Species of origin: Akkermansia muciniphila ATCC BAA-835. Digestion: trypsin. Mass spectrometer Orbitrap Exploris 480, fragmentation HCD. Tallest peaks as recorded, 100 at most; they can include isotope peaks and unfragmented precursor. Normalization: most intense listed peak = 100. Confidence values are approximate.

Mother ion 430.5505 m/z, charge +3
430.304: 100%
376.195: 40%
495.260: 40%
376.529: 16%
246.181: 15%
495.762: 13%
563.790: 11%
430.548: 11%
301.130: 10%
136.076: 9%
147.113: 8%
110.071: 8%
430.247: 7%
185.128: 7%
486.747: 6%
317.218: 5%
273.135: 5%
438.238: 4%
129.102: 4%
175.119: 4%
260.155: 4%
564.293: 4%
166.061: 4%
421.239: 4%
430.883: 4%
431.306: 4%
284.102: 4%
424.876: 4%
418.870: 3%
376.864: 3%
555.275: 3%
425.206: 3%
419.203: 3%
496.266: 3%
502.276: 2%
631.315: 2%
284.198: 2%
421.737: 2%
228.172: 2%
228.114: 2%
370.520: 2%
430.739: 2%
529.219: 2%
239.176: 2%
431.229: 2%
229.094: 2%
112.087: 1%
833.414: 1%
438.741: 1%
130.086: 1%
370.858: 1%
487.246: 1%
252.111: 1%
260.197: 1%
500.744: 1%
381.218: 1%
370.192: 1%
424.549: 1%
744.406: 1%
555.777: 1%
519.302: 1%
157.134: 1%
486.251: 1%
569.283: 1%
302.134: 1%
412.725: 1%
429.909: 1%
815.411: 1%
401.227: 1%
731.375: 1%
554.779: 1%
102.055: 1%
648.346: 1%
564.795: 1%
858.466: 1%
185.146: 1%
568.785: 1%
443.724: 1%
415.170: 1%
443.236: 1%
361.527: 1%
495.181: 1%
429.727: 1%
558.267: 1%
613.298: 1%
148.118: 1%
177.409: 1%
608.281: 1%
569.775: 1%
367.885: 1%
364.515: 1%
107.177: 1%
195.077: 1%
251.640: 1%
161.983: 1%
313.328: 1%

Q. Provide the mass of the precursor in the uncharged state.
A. By the relation M = (m/z − 1.00728) × 3, M is 1288.630 Da.

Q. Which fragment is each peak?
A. 175.12 is y1 | 519.30 is y4 | 260.16 is y4++ | 648.35 is y5 | 381.22 is y6++ | 438.24 is y7++ | 495.26 is y8++ | 563.79 is y9++ | 376.20 is y9+++ | 301.13 is b2 | 415.17 is b3 | 529.22 is b4 | 558.27 is b9++ | 401.23 is y3-NH3 | 502.28 is y4-NH3 | 251.64 is y4-NH3++ | 631.32 is y5-NH3 | 744.41 is y6-NH3 | 486.25 is y8-H2O++ | 486.75 is y8-NH3++ | 554.78 is y9-H2O++ | 555.28 is y9-NH3++ | 273.14 is a2 | 424.55 is precursor-H2O+++ | 424.88 is precursor-NH3+++ | 430.55 is precursor+++ | 229.09 is internal NN | 252.11 is internal HN | 102.06 is E immonium | 110.07 is H immonium | 112.09 is R-NH3 immonium | 136.08 is Y immonium | 302.13 is b2 iso1 | 376.53 is y9+++ iso1 | 376.86 is y9+++ iso2 | 430.88 is precursor+++ iso1 | 438.74 is y7++ iso1 | 487.25 is y8-NH3++ iso1 | 495.76 is y8++ iso1 | 496.27 is y8++ iso2 | 555.78 is y9-NH3++ iso1 | 564.29 is y9++ iso1 | 564.80 is y9++ iso2

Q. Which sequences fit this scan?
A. YHNNLETSRR
Chance of being right: 99%